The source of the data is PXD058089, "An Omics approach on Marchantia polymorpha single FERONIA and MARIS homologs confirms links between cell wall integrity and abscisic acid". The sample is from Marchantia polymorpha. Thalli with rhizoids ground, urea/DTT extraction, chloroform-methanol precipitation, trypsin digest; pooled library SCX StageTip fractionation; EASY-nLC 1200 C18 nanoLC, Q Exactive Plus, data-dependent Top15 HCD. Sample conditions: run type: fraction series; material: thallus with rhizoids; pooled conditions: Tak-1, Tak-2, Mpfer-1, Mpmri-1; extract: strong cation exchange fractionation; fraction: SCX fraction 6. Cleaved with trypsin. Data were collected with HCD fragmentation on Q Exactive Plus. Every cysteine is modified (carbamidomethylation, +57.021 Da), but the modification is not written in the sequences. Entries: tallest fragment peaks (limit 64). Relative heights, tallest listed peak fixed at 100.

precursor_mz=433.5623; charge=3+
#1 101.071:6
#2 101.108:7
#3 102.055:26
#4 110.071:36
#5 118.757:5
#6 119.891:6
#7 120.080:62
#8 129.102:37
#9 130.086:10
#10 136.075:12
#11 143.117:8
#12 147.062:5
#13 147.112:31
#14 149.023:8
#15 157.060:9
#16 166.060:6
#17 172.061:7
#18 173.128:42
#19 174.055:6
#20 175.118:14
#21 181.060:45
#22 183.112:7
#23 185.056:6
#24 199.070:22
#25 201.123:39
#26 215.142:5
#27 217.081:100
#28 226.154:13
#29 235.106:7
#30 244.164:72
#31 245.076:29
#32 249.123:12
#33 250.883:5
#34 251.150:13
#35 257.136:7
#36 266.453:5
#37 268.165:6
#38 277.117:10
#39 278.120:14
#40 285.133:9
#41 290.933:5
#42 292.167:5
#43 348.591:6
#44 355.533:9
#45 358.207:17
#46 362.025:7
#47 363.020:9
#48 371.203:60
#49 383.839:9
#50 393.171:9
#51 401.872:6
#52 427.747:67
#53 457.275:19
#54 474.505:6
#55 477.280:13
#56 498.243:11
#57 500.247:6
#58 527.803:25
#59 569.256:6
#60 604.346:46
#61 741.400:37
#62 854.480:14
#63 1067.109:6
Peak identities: y1 +K 147.112, y2 +P 244.164, y3 +N 358.207, y4 +V 457.275, y5 +F 604.346, y6 +H 741.400, y6^2 371.203, y7 +I 854.480, y7^2 427.747, y8^2 +V 477.280, y9^2 +T 527.803, b2 +DE 245.076, y1-H2O 129.102, y1-NH3 130.086, y2-H2O 226.154, a2 217.081, int(TV-CO) 173.128, int(TV-H2O) 183.112, int(TV) 201.123, int(IH) 251.150, int(HF-CO) 257.136, int(HF) 285.133, int(HFVN) 498.243, immonium K 101.108, immonium E 102.055, immonium H 110.071, immonium F 120.080
Top hit: DETVIHFVNPK, probability 99%
Modifications: none | Mass error: -1.2 ppm | Intensity explained: 73% | Cleavages seen: 9 of 10 | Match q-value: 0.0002 | Order not shown by the fragments: D1-E2